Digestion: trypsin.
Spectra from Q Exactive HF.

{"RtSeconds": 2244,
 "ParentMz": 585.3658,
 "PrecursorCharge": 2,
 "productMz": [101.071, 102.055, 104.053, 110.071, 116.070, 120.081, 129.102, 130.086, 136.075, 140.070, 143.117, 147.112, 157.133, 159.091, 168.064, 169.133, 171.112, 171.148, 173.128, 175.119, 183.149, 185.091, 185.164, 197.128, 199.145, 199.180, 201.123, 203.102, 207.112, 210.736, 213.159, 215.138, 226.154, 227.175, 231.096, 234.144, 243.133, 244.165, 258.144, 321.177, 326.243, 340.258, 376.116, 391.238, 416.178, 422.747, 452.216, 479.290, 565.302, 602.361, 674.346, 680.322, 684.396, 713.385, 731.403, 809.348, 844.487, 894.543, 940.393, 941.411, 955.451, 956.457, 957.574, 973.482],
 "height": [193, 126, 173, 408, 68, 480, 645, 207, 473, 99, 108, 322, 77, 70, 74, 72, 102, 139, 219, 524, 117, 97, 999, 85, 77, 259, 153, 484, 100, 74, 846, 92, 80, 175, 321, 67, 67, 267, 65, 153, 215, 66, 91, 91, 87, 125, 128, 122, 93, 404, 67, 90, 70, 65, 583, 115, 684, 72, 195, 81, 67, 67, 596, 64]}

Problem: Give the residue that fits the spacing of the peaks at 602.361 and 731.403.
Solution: The residue matching the gap of 129.042 is glutamate (E), residue mass 129.043.

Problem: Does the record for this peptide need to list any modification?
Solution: Nope.

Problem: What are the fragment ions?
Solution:
185.164 a2
213.159 b2
844.487 y7
957.574 y8
731.403 y6
175.119 y1
602.361 y5
326.243 b3
102.055 E immonium
422.747 y7++
479.290 y8++

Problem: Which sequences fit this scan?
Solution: LVILEGELKR, 0.99
Likely also present: TEMEDLMSSK (2+), giving y1 147.112, b2 231.096, y2 234.144, y3 321.177, y4 452.216, y5 565.302, y6 680.322